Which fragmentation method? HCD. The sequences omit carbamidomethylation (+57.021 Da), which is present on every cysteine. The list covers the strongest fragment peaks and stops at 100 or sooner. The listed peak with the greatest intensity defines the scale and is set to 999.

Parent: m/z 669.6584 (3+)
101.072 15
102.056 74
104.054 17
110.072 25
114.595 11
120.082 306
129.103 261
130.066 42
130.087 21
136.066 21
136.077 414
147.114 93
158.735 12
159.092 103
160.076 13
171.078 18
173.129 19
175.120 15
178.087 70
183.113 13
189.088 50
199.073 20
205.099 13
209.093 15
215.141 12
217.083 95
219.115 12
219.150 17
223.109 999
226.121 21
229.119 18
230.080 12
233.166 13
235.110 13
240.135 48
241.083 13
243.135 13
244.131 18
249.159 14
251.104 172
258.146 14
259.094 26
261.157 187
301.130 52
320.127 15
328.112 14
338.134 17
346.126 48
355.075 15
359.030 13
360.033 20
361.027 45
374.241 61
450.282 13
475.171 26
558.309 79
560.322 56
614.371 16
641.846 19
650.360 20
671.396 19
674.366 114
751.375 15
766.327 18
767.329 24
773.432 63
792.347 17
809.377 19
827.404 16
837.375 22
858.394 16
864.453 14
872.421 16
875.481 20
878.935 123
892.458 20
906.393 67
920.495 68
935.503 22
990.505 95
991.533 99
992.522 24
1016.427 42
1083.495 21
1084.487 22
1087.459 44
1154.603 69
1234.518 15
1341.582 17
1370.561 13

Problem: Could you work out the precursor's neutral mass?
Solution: 2005.953 Da. Working: subtract the proton mass 1.00728 from the m/z, then multiply by 3.

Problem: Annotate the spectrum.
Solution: y1 +K = 147.114; y2 +N = 261.157; y3 +I = 374.241; y4 +W = 560.322; y5 +N = 674.366; y6 +V = 773.432; y7 +F = 920.495; y8 +A = 991.533; y9 +Y = 1154.603; y10^2 +K = 641.846; y14^2 = 878.935; b2 +SY = 251.104; b3 +S = 338.134; b8 = 1016.427; b9 +A = 1087.459; b10 +F = 1234.518; y1-H2O = 129.103; y1-NH3 = 130.087; y2-NH3 = 244.131; b3-H2O = 320.127; a2 = 223.109; int SE-CO = 189.088; int SE-H2O = 199.073; int SE = 217.083; int AF = 219.115; int YA = 235.110; int EK-H2O = 240.135; int EE-H2O = 241.083; int EK = 258.146; int EE = 259.094; int NW = 301.130; int SEE-H2O = 328.112; int SEE = 346.126; int SEEE = 475.171; imm E = 102.056; imm F = 120.082; imm Y = 136.077; imm W = 159.092

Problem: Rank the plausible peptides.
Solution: SYSEEEKYAFVNWINK
Reliability: secure, 99%

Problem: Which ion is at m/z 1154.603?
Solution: The annotation at m/z 1154.603 is y9, which stands for the last 9 residues (YAFVNWINK), charge 1+.

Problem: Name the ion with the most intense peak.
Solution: Ion: a2. m/z: 223.109. Corresponds to the first 2 residues (SY), charge 1+, minus CO.

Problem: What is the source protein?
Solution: Plastin-2 (LCP1, P13796), residues 117 to 132; the same sequence is also encoded elsewhere (other genes: 1).

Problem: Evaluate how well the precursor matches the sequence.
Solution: By calculation the m/z is 669.6547, which means an error of +5.6 ppm.